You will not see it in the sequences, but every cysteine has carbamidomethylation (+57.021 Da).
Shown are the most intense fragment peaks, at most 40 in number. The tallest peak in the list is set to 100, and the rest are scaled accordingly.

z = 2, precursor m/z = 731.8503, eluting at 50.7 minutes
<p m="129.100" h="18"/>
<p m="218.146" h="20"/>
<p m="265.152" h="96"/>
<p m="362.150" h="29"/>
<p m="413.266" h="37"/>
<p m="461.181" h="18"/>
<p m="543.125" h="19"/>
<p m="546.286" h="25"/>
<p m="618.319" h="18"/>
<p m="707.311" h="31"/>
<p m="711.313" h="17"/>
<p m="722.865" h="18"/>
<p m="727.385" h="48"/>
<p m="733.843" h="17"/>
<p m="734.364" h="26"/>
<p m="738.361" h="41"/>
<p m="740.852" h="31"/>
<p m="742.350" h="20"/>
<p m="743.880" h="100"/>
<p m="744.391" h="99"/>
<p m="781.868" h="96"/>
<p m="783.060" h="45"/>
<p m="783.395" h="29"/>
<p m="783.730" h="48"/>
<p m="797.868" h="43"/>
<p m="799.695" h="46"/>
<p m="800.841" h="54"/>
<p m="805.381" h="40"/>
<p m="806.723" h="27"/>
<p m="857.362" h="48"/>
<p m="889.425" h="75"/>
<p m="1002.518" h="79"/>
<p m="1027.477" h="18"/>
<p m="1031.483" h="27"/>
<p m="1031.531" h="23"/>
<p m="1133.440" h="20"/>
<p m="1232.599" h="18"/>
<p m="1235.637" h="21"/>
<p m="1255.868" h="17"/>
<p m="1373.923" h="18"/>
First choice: GASNMLDLDAAQEK
Estimated confidence: 60%
Other contenders: none in contention
Explained peaks:
<p m="129.100" h="18"/> (?)
<p m="218.146" h="20"/> (?)
<p m="265.152" h="96"/> (?)
<p m="362.150" h="29"/> (?)
<p m="413.266" h="37"/> (?)
<p m="461.181" h="18"/> (b5)
<p m="543.125" h="19"/> (?)
<p m="546.286" h="25"/> (y5)
<p m="618.319" h="18"/> (?)
<p m="707.311" h="31"/> (?)
<p m="711.313" h="17"/> (?)
<p m="722.865" h="18"/> (?)
<p m="727.385" h="48"/> (?)
<p m="733.843" h="17"/> (?)
<p m="734.364" h="26"/> (?)
<p m="738.361" h="41"/> (?)
<p m="740.852" h="31"/> (?)
<p m="742.350" h="20"/> (?)
<p m="743.880" h="100"/> (?)
<p m="744.391" h="99"/> (?)
<p m="781.868" h="96"/> (?)
<p m="783.060" h="45"/> (?)
<p m="783.395" h="29"/> (?)
<p m="783.730" h="48"/> (?)
<p m="797.868" h="43"/> (?)
<p m="799.695" h="46"/> (?)
<p m="800.841" h="54"/> (?)
<p m="805.381" h="40"/> (?)
<p m="806.723" h="27"/> (?)
<p m="857.362" h="48"/> (?)
<p m="889.425" h="75"/> (y8)
<p m="1002.518" h="79"/> (y9)
<p m="1027.477" h="18"/> (?)
<p m="1031.483" h="27"/> (?)
<p m="1031.531" h="23"/> (?)
<p m="1133.440" h="20"/> (?)
<p m="1232.599" h="18"/> (?)
<p m="1235.637" h="21"/> (?)
<p m="1255.868" h="17"/> (?)
<p m="1373.923" h="18"/> (?)

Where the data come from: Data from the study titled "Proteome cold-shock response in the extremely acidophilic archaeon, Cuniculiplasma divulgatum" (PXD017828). Sample organism: Cuniculiplasma divulgatum. Conditions of this sample: strain: S5 (JCM 30642T); material: cells; medium: modified DSMZ medium 88. Protease: trypsin.